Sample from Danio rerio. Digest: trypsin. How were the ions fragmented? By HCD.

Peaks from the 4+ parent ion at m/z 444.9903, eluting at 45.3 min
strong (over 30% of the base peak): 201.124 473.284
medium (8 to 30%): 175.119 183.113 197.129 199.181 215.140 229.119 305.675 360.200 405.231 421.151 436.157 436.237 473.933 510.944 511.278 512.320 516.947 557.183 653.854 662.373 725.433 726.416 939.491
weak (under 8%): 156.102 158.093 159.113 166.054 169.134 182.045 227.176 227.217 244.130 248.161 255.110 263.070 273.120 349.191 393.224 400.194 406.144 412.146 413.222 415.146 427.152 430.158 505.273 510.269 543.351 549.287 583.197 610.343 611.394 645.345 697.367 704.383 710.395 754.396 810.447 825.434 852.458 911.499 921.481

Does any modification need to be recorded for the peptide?
No.

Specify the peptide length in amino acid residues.
Residues: 16.

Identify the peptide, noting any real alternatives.
DLEIERPVAGSHINAR
P(correct): 99%
Not ruled out: none

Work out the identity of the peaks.
y1-NH3	158.09
PV-CO internal	169.13
y1	175.12
PV internal	197.13
a2	201.12
b2	229.12
y5^2	305.68
y6^2	349.19
y3	360.20
y11^3	393.22
y8^2	413.22
y12^3	436.24
y4	473.28
y13^3	473.93
y10^2	511.28
y14^3	516.95
y5	610.34
y12-NH3^2	645.35
y12^2	653.85
y13^2	710.40
y7	754.40
y8	825.43

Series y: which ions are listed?
y1, y3, y4, y5, y6, y7, y8, y10, y11, y12, y13 and y14.

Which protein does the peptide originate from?
Protein NDRG1a isoform X1 (ndrg1a, A0AC58HZ95), residues 233 to 248.

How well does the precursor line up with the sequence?
Taking 444.9892 as the calculated m/z, the error equals +2.4 ppm.

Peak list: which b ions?
b2.